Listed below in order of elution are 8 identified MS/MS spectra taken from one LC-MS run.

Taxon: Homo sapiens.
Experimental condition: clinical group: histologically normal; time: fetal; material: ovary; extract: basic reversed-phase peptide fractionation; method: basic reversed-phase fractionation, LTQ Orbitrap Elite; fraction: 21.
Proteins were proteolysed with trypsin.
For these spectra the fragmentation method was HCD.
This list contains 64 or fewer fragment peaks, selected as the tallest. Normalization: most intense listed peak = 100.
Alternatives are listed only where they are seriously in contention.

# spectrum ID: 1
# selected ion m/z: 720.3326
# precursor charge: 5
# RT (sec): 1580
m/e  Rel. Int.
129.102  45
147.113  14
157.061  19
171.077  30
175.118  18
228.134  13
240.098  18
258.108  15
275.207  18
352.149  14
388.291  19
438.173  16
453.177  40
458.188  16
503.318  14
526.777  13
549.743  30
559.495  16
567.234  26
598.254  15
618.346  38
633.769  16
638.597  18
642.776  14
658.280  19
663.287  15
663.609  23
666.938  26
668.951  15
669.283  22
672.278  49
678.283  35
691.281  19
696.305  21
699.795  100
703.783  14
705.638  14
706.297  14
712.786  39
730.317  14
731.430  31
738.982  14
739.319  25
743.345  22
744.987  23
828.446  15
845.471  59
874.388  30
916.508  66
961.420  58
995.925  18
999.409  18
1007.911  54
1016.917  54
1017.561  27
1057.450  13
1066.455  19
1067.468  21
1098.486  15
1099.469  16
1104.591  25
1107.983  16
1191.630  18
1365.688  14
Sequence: [Carbamyl]-EQHQHSDLDSNQTHSSGTVTSSSSTANIDDLKK
Estimated probability: 0.99
Chemical formula: C143H229N47O62; Calculated monoisotopic mass: 3596.6211 Da; Mass error: +1.5 ppm; Protein: Cytoskeleton-associated protein 5 (CKAP5, Q14008); Precursor neutral mass: 3596.627 Da
Fragment assignments:
916.508 y(8)
845.471 y(7)
1016.917 b(18)(2+)
1007.911 b(18)-H2O(2+)
129.102 y(1)-H2O
453.177 b(7)(2+)
618.346 y(5)
678.283 b(18)(3+)
731.430 y(6)
1017.561 y(9)
567.234 b(9)(2+)
1104.591 y(10)
744.987 b(20)(3+)
388.291 y(3)
1066.455 b(19)(2+)
275.207 y(2)
1191.630 y(11)
1107.983 b(20)-H2O(2+)
458.188 int NIDD
438.173 b(3)
828.446 y(7)-NH3
352.149 b(5)(2+)
1365.688 y(13)
503.318 y(4)
147.113 y(1)
228.134 int NI
1057.450 b(19)-H2O(2+)

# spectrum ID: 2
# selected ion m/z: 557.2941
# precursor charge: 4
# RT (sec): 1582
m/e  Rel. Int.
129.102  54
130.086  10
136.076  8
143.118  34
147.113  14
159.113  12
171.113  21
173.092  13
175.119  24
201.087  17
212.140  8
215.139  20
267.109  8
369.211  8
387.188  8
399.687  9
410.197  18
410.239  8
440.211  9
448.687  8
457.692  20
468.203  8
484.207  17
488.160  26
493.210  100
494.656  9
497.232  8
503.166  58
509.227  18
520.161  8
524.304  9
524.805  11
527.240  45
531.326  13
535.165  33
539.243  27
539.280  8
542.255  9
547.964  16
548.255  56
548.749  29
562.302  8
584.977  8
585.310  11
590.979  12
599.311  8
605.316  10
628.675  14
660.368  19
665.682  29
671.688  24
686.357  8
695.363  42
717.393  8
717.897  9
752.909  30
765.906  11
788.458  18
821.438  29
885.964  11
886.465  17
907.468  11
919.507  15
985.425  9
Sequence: [Carbamyl]-VAEIEHAEKEKMKEKVER
Estimated probability: 0.99
Chemical formula: C94H160N28O32S; Calculated monoisotopic mass: 2225.1474 Da; Mass error: -0.1 ppm; Protein: T-complex protein 1 subunit beta (CCT2, P78371); Precursor neutral mass: 2225.147 Da
Fragment assignments:
695.363 y(17)(3+)
752.909 y(12)(2+)
821.438 y(13)(2+)
671.688 y(16)(3+)
175.119 y(1)
660.368 y(5)
788.458 y(6)
886.465 y(14)(2+) M+1
547.964 y(13)(3+)
919.507 y(7)
628.675 y(15)(3+)
531.326 y(4)
590.979 y(14)(3+)
885.964 y(14)(2+)
717.897 y(11)(2+) M+1
524.304 y(8)(2+)
387.188 int EKE
717.393 y(11)(2+)

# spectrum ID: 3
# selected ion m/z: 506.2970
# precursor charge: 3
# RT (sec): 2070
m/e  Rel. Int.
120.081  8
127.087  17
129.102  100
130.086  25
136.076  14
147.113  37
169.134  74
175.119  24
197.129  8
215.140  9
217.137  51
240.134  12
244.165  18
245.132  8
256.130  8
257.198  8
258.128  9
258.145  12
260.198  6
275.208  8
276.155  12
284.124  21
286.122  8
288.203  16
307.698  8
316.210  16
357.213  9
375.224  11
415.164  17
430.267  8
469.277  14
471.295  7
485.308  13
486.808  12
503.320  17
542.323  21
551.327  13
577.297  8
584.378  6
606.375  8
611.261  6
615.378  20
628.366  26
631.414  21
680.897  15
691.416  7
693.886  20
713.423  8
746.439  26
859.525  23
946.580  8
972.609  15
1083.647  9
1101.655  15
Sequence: [Carbamyl]-LMKEILDKKVEK
Estimated probability: 0.99
Chemical formula: C67H121N17O20S; Calculated monoisotopic mass: 1515.8695 Da; Mass error: -0.2 ppm; Precursor neutral mass: 1515.869 Da
Fragment assignments:
129.102 a(1)
147.113 y(1)
746.439 y(6)
130.086 y(1)-NH3
859.525 y(7)
631.414 y(5)
542.323 y(9)-H2O(2+)
615.378 y(10)(2+)
503.320 y(4)
316.210 y(5)(2+)
972.609 y(8)
1101.655 y(9)
680.897 y(11)(2+)
551.327 y(9)(2+)
485.308 y(4)-H2O
276.155 y(2)
258.145 y(2)-H2O
486.808 y(8)(2+)
375.224 y(3)
357.213 y(3)-H2O
1083.647 y(9)-H2O
606.375 y(10)-H2O(2+)
430.267 y(7)(2+)
307.698 y(5)-NH3(2+)
257.198 int KK
471.295 int DKKV

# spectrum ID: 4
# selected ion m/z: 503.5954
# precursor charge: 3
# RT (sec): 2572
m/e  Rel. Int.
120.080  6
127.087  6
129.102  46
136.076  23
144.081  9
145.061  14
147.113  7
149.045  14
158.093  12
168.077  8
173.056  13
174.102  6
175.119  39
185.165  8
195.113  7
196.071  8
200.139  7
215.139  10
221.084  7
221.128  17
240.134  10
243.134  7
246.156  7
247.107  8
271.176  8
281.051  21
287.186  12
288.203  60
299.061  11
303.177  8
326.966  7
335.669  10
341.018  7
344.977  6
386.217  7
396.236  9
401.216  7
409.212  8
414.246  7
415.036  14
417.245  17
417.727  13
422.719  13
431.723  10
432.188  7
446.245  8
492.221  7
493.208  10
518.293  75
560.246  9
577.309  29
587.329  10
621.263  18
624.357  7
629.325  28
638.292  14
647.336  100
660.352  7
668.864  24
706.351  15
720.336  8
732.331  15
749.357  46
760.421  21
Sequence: [Carbamyl]-EYREKIETELR
Estimated probability: 0.99
Chemical formula: C64H105N19O23; Calculated monoisotopic mass: 1507.7631 Da; Mass error: +0.9 ppm; Protein: 14-3-3 protein zeta/delta (YWHAZ, P63104); Precursor neutral mass: 1507.764 Da
Fragment assignments:
647.336 y(5)
518.293 y(4)
288.203 y(2)
749.357 b(5)
175.119 y(1)
577.309 int YREK
629.325 y(5)-H2O
668.864 y(10)(2+)
136.076 immonium Y
760.421 y(6)
621.263 b(4)
417.245 y(3)
732.331 b(5)-NH3
145.061 a(1)
422.719 b(6)-H2O(2+)
173.056 b(1)
158.093 y(1)-NH3
215.139 int IE-CO
587.329 y(9)(2+)
431.723 b(6)(2+)
396.236 int REK-H2O
271.176 y(2)-NH3
446.245 y(10)(3+)
492.221 b(3)
414.246 int REK
660.352 y(10)-NH3(2+)
243.134 int IE

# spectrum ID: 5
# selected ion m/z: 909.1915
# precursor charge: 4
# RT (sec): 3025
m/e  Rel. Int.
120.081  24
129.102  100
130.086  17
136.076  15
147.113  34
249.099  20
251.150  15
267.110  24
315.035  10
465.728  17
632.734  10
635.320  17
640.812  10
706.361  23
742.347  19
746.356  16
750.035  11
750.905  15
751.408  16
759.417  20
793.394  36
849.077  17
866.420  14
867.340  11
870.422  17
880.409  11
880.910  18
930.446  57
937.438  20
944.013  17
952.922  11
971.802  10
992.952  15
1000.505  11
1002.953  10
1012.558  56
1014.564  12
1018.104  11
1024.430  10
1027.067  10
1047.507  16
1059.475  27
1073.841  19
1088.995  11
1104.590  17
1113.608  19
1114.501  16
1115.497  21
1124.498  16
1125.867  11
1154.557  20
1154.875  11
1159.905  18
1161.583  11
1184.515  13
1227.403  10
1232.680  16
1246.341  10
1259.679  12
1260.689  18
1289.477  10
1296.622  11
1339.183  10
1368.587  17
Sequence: GVPFRVQIDTFKENENGEYTEHLHSASC[Carbamidomethyl]QIK
Estimated probability: 0.90
Chemical formula: C158H241N45O52S; Calculated monoisotopic mass: 3632.7318 Da; Mass error: +1.4 ppm; Precursor neutral mass: 3632.737 Da
Fragment assignments:
129.102 a(2)
930.446 y(8)
1012.558 b(9)
793.394 y(7)
147.113 y(1)
267.110 int EH
120.081 immonium F
706.361 y(6)
249.099 int EH-H2O
759.417 b(13)(2+)
1154.557 b(20)-NH3(2+)
937.438 y(16)(2+)
1113.608 b(10)
880.910 y(15)(2+) M+1
1159.905 y(29)(3+)
1260.689 b(11)
130.086 y(1)-NH3
465.728 y(8)(2+)
635.320 y(5)
1232.680 a(11)
751.408 b(13)-NH3(2+) M+1
1114.501 y(19)-H2O(2+)
136.076 immonium Y
750.905 b(13)-NH3(2+)
251.150 int HL
992.952 y(17)-H2O(2+)
880.409 y(15)(2+)

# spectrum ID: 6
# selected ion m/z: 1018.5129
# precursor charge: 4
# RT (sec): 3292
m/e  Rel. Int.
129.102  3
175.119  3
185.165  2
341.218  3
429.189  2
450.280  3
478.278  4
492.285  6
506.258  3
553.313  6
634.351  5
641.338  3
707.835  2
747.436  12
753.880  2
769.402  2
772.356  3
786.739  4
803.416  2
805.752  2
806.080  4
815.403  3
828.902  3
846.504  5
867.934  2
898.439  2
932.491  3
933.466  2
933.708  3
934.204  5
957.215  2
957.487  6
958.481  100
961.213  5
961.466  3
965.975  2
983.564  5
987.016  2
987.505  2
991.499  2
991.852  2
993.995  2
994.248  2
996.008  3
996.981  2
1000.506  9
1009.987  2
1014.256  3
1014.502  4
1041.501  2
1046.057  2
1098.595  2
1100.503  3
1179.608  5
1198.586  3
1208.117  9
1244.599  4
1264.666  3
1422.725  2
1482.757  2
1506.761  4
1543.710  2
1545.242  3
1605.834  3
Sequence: VLQHYQESDKGEELGPGNVQKEVSSSFDHVIKETTR
Estimated probability: 0.90
Chemical formula: C175H276N50O62; Calculated monoisotopic mass: 4069.9981 Da; Mass error: +6.0 ppm; Protein: Mitochondrial carrier homolog 2 (MTCH2, Q9Y6C9); Precursor neutral mass: 4070.022 Da
Fragment assignments:
747.436 y(6)
1208.117 y(22)(2+)
492.285 y(8)(2+)
1179.608 y(21)(2+)
983.564 y(8)
634.351 y(5)
846.504 y(7)
806.080 y(22)(3+) M+1
786.739 y(21)(3+)
1506.761 y(13)
1014.502 precursor-NH3(4+) M+1
478.278 b(4)
996.008 y(17)(2+)
772.356 b(13)(2+)
450.280 a(4)
506.258 y(4)
641.338 b(5)
1014.256 precursor-NH3(4+)
175.119 y(1)
1100.503 b(9)
1264.666 y(23)(2+)
1198.586 y(32)(3+)
828.902 b(14)(2+)
341.218 b(3)
1605.834 y(14)
867.934 y(15)(2+)
185.165 a(2)
769.402 b(6)
987.016 y(17)-H2O(2+)
1543.710 b(13)
805.752 y(22)(3+)
898.439 b(7)
753.880 y(13)(2+)
707.835 b(12)(2+)
987.505 y(17)-NH3(2+)
1098.595 y(9)
803.416 y(14)(2+)
429.189 int QHY

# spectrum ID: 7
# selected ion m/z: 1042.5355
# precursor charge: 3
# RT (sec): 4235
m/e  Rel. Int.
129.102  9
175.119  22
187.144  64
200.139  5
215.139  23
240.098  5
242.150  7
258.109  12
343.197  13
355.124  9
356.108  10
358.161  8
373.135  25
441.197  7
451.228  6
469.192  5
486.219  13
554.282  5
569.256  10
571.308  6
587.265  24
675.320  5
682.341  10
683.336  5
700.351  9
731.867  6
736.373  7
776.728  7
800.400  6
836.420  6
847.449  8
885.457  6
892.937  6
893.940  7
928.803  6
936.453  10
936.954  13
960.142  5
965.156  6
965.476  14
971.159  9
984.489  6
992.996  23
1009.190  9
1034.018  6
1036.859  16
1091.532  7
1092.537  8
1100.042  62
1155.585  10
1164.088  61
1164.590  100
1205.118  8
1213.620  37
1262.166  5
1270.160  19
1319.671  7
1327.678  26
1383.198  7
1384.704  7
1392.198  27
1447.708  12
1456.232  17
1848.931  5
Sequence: TLQEDLVKDVLSNAHIQNELEREFER
Estimated probability: 0.99
Chemical formula: C134H217N39O47; Calculated monoisotopic mass: 3124.5789 Da; Mass error: +1.8 ppm; Protein: DNA-directed RNA polymerase II subunit RPB1 (POLR2A, P24928); Precursor neutral mass: 3124.585 Da
Fragment assignments:
1164.590 y(19)(2+) M+1
187.144 a(2)
1100.042 y(18)(2+)
1164.088 y(19)(2+)
1213.620 y(20)(2+)
1392.198 y(23)(2+)
1327.678 y(22)(2+)
373.135 int QED
587.265 b(5)
215.139 b(2)
992.996 y(16)(2+)
175.119 y(1)
1270.160 y(21)(2+)
1456.232 y(24)(2+)
1036.859 precursor-NH3(3+)
486.219 int LQED
936.954 y(15)(2+) M+1
343.197 b(3)
258.109 int QE
1447.708 y(24)-NH3(2+)
1155.585 y(19)-NH3(2+)
682.341 b(6)-H2O
936.453 y(15)(2+)
569.256 b(5)-H2O
971.159 y(24)(3+)
355.124 int QED-H2O
700.351 b(6)
358.161 int EDL
1205.118 y(20)-NH3(2+)
1383.198 y(23)-H2O(2+)
1091.532 y(18)-NH3(2+)
242.150 int LQ
736.373 y(5)
1034.018 y(17)-NH3(2+)
451.228 y(3)
892.937 y(14)(2+)
800.400 y(12)(2+)
571.308 b(10)(2+)
984.489 y(16)-NH3(2+)
731.867 y(11)(2+)
675.320 y(10)(2+)
240.098 int QE-H2O

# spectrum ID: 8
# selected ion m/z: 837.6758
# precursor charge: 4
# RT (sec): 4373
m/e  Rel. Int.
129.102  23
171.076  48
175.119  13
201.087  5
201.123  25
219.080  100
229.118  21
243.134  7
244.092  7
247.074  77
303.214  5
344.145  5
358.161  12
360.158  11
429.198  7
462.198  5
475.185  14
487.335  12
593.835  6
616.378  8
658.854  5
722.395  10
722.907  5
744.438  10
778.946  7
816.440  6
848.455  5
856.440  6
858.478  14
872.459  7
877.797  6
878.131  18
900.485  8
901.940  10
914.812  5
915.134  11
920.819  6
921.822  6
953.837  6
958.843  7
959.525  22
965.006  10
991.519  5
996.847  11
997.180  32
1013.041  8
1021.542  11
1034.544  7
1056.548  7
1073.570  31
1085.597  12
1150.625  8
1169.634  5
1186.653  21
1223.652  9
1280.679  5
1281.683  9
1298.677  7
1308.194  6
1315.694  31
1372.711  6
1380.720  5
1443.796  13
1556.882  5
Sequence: DMIDLEANFEKIENELKEINTNQEALKR
Estimated probability: 0.99
Chemical formula: C143H235N39O51S; Calculated monoisotopic mass: 3346.6715 Da; Mass error: +0.8 ppm; Protein: V-type proton ATPase 116 kDa subunit a 1 (ATP6V0A1, Q93050); Precursor neutral mass: 3346.674 Da
Fragment assignments:
219.080 a(2)
247.074 b(2)
997.180 y(25)(3+) M+1
1073.570 y(9)
1315.694 y(11)
201.123 int ID-CO
959.525 y(8)
229.118 int ID
1186.653 y(10)
878.131 y(22)(3+) M+1
475.185 b(4)
858.478 y(7)
175.119 y(1)
1443.796 y(12)
487.335 y(4)
1085.597 y(18)(2+)
358.161 int DLE
1021.542 y(17)(2+)
996.847 y(25)(3+)
360.158 b(3)
722.395 y(12)(2+)
965.006 y(16)(2+)
744.438 y(6)
1223.652 y(20)(2+)
616.378 y(5)
900.485 y(15)(2+)
1013.041 y(17)-NH3(2+)
429.198 int DLEA
243.134 int LE
778.946 y(13)(2+)
1056.548 y(9)-NH3
1298.677 y(11)-NH3
1034.544 y(26)(3+)
244.092 int EN
877.797 y(22)(3+)
920.819 y(23)(3+)
593.835 y(10)(2+)
1556.882 y(13)
1380.720 y(23)(2+)
1280.679 y(21)(2+)
303.214 y(2)
201.087 int EA
1169.634 y(10)-NH3
462.198 int EANF